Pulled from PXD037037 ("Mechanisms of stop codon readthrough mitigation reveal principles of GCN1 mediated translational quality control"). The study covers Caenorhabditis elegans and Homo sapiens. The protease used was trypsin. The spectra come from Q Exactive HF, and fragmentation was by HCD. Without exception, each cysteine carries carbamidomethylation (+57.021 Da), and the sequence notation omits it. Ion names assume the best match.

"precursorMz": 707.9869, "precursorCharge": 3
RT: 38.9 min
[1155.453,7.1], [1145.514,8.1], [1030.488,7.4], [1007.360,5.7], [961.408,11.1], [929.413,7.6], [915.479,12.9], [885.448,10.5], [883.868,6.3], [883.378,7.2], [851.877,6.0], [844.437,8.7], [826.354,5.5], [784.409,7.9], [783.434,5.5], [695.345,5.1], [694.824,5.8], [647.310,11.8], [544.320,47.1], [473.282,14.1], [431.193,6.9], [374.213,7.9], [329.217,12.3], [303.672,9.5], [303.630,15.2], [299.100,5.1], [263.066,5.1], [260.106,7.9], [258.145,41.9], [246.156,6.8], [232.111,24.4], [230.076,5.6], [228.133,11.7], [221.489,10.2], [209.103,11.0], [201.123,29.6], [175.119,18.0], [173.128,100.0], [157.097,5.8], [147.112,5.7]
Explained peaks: internal GV at 157.097, a2+ at 173.128, y1+ at 175.119, b2+ at 201.123, internal AH at 209.103, internal VQ at 228.133, y2+ at 246.156, b3+ at 258.145, y3+ at 374.213, y4+ at 473.282, y5+ at 544.320, y12++ at 694.824, y7+ at 844.437, y15++ at 883.378, y8+ at 915.479, y17-CH4SO++ at 929.413, y17++ at 961.408, y9+ at 1030.488, y10+ at 1145.514
Sequence: SLGVDM(ox)DDKDDAHYAVQAR
Chance of being right: 99%
PTMs: oxidation on M6
Formula: C87H136N26O34S
Intensity explained: 67%
Backbone bonds with an ion: 13 of 18
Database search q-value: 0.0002
From protein: GTP-binding protein 4 (GTPBP4, Q9BZE4)
Location: 526-544
Neutral mass: 2120.939 Da
Order taken from the database: S1-L2, D5-D7, D8-K9, H13-Y14